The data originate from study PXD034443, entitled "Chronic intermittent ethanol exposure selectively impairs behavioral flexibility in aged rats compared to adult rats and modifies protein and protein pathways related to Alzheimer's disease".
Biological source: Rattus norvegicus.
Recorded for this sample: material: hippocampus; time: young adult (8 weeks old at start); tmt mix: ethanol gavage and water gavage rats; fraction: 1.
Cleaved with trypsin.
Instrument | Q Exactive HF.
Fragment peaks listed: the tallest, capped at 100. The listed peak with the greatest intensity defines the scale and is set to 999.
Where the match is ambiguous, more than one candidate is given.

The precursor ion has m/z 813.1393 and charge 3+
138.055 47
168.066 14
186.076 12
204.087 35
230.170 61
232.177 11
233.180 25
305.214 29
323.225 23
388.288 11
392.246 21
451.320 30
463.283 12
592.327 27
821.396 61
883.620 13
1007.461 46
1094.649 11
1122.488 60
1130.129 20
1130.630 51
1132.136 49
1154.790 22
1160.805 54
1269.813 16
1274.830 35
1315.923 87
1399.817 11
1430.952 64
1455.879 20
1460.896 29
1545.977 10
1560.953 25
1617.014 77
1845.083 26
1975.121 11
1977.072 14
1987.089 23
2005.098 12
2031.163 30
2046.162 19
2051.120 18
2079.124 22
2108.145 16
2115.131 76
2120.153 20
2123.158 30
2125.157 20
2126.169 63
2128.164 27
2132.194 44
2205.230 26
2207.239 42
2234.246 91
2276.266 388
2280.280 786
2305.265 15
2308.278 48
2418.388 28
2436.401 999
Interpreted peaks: {"y1 +K[TMTpro]": 451.320, "y2 +K[TMTpro]": 883.620, "y3 +K[TMTpro]": 1315.923, "y4 +D": 1430.952, "y5 +D": 1545.977, "y6 +A": 1617.014, "y10": 1975.121, "y11 +A": 2046.162, "b1 +[TMTpro]-S": 392.246, "b2 +A": 463.283, "b3 +E": 592.327, "b6 +GGD": 821.396, "b8 +AD": 1007.461, "b9 +D": 1122.488, "b11 +K[TMTpro]K[TMTpro]": 1987.089, "cleaved tag": 305.214}
Candidate: [TMTpro]-SAEGGDADDK[TMTpro]K[TMTpro]K[TMTpro]
Assignment confidence: 0.90
Modified residues: a TMTpro tag on the N-terminus, a TMTpro tag on K10, a TMTpro tag on K11 and a TMTpro tag on K12 | Molecular formula: C80[13C]28H181N19[15N]8O34 | Precursor error: -0.2 ppm | Intensity explained: 15% | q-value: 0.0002 | Protein: Plasma membrane calcium-transporting ATPase 2 (Atp2b2, P11506) | Organism: Rattus norvegicus | Order taken from the database: G4-D6